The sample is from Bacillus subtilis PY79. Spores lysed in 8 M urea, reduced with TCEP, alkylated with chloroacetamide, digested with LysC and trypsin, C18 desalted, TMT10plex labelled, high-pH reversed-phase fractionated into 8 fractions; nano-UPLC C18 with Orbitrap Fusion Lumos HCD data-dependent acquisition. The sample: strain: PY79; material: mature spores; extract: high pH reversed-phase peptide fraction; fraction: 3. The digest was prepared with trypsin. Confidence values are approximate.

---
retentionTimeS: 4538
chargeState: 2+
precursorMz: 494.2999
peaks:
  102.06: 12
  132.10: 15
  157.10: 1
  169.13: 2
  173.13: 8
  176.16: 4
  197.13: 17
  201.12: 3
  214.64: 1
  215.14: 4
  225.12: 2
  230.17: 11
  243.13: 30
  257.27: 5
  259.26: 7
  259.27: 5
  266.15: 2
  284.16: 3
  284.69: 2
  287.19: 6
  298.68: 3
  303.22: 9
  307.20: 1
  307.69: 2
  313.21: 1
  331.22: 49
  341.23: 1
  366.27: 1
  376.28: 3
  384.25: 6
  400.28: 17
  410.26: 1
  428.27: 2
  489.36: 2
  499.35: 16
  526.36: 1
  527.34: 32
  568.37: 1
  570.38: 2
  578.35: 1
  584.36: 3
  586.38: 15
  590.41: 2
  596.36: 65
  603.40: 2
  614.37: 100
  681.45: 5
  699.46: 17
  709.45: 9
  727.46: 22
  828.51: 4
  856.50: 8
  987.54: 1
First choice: (tmt)-TPVSLEL
Conf.: 99%
PTMs: a TMT 6/10/11-plex tag on the N-terminus
Calculated monoisotopic mass: 986.5851 Da
Intensity explained: 86%
Backbone bonds with an ion: 6 of 6
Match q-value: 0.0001
From protein: General stress protein 26 (ydaG, P80238)
Position in protein: 134-140
Taxon: Bacillus subtilis
Measured neutral mass: 986.585 Da
Residues whose order the peaks leave open: none
Peak labels: 132.10 (y1), 331.22 (b1), 428.27 (b2), 527.34 (b3), 614.37 (b4), 727.46 (b5), 856.50 (b6), 243.13 (y2-H2O), 410.26 (b2-H2O), 596.36 (b4-H2O), 709.45 (b5-H2O), 303.22 (a1), 400.28 (a2), 499.35 (a3), 586.38 (a4), 699.46 (a5), 828.51 (a6), 169.13 (PV-CO internal), 173.13 (SL-CO internal), 197.13 (PV internal), 201.12 (SL internal), 266.15 (PVS-H2O internal), 284.16 (PVS internal), 102.06 (immonium E), 230.17 (whole tag)